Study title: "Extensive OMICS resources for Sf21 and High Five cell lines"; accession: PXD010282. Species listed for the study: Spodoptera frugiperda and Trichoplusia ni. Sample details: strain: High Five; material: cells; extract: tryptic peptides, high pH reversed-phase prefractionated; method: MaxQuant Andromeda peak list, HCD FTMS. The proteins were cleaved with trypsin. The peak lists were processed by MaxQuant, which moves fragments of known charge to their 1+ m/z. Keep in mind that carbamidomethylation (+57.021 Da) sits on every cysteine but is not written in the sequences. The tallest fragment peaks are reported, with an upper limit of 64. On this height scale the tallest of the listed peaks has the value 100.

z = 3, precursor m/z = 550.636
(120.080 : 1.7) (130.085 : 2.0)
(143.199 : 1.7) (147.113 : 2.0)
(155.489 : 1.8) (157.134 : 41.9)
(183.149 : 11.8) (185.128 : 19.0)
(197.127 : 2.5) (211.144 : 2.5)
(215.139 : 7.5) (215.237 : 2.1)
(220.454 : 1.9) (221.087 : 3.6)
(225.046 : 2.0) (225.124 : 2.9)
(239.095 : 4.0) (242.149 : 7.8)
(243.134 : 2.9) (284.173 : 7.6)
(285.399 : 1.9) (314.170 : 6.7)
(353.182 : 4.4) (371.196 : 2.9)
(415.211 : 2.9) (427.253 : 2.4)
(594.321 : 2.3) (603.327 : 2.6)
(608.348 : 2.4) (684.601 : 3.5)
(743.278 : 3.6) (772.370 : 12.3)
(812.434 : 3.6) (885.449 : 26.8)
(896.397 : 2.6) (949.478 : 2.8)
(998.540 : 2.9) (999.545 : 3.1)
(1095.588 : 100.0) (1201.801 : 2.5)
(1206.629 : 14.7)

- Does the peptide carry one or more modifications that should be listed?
  Yes, it has deamidation on N9.

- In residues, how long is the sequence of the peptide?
  The peptide is 14 residues long.

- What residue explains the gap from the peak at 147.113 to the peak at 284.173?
  The residue mass of histidine (H) is 137.059, which matches the gap of 137.060.

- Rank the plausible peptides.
  1) AIELQPILN(+0.98)ELMHK (95%)

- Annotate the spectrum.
  1095.588 (y9), 157.134 (a2), 885.449 (y7), 185.128 (b2), 1206.629 (y10-NH3), 772.370 (y6), 183.149 (int(PI-CO)), 242.149 (int(LQ)), 284.173 (y2), 215.139 (int(IE-CO)), 314.170 (b3), 353.182 (int(ELQ-H2O)), 999.545 (y8 M+1), 225.124 (int(IE-H2O)), 998.540 (y8), 415.211 (y3), 371.196 (int(ELQ)), 243.134 (int(IE)), 603.327 (y10-H2O^2), 211.144 (int(PI)), 427.253 (b4), 130.085 (y1-NH3), 147.113 (y1)

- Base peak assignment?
  That peak, m/z 1095.588, is y9: the last 9 residues (PILNELMHK), charge 1+.

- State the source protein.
  Glutathione synthetase (LOC113494305, A0A7E5VJC9, Trichoplusia ni), residues 68 to 81.

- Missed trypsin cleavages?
  None.